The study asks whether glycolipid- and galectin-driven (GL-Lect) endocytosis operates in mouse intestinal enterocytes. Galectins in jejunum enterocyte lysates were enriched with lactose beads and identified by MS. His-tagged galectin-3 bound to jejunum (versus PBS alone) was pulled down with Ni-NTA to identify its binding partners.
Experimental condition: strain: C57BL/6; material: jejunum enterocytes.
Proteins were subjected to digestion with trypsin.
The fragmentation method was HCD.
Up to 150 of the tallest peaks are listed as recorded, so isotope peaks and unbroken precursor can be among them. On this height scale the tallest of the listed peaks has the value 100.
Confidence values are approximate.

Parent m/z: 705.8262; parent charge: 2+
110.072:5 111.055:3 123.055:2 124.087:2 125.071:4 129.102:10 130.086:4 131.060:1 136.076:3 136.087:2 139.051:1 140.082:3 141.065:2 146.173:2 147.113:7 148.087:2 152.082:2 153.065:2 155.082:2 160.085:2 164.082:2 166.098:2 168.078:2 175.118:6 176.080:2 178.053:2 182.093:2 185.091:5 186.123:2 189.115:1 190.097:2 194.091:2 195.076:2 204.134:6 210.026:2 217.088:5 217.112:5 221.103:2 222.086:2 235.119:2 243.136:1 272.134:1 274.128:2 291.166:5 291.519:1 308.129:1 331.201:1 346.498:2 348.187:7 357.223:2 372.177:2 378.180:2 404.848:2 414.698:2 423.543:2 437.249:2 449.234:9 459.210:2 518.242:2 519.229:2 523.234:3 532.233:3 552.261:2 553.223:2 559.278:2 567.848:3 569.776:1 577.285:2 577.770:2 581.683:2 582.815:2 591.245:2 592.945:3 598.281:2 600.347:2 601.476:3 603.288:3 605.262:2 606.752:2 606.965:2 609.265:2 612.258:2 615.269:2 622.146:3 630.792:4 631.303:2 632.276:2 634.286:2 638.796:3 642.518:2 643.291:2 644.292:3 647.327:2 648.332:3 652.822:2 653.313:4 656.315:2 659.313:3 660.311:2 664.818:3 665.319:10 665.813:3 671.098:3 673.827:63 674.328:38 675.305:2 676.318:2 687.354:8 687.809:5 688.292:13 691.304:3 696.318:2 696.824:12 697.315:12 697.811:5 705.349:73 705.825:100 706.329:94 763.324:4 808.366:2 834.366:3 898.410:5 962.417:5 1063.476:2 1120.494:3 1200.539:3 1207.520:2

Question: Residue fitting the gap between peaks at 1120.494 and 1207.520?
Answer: The two peaks differ by 87.026; this matches serine (S), residue mass 87.032.

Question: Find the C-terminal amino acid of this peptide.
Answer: Lysine, i.e. K.

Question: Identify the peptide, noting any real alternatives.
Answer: RDLM(ox)AC(cam)AQTGSGK [high]

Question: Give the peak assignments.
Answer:
mz,ion
129.102,y1-H2O
130.086,y1-NH3
147.113,y1
186.123,y2-H2O
204.134,y2
272.134,b2
291.166,y3
348.187,y4
357.223,a3
449.234,y5
523.234,b9-H2O++
532.233,b9++
559.278,y6-H2O
577.285,y6
603.288,b5
631.303,y7-NH3
648.332,y7
673.827,precursor-CH4SO++
674.328,precursor-CH4SO++ isotope
696.824,precursor-H2O++
697.315,precursor-NH3++
697.811,precursor-NH3++ isotope
705.825,precursor++
706.329,precursor++ isotope
763.324,b6
808.366,y8
834.366,b7
962.417,b8
1063.476,b9
1120.494,b10
1200.539,b12-CH4SO
1207.520,b11

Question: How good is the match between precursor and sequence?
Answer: Expected m/z 705.8268; deviation -0.9 ppm.